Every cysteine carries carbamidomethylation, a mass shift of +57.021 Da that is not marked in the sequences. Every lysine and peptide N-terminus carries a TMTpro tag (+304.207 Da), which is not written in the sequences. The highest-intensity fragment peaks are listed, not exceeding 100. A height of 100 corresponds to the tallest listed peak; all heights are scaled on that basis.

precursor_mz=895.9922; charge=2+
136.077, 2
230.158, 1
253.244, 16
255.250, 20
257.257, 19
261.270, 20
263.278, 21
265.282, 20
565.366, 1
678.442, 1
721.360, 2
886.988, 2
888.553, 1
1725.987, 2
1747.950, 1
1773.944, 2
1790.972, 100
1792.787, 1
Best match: TAEDYQTLNK
Probability: 0.90
Elemental formula: C66[13C]14H129N15[15N]4O26; Monoisotopic mass: 1789.9707 Da; Precursor mass error: -0.5 ppm; Share of listed intensity explained: 46%; Backbone bonds with an ion: 3 of 9; Precursor neutral mass: 1789.970 Da; Order not shown by the fragments: T1-D4, Y5-T7, N9-K10
Marked peaks:
m/z 565.366: y2
m/z 678.442: y3
m/z 721.360: b4
m/z 886.988: parent-18^2+
m/z 1790.972: parent
m/z 136.077: imm(Y)

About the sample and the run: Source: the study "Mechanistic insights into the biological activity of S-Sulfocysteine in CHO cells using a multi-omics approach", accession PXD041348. The material is from Cricetulus griseus. Sample details: run type: fraction series; strain: CHO-K1 GS; material: cells; extract: tryptic peptides, high pH reversed-phase fraction; fraction: fraction 2. The peptides come from proteins digested with trypsin. The spectra were recorded on timsTOF Pro.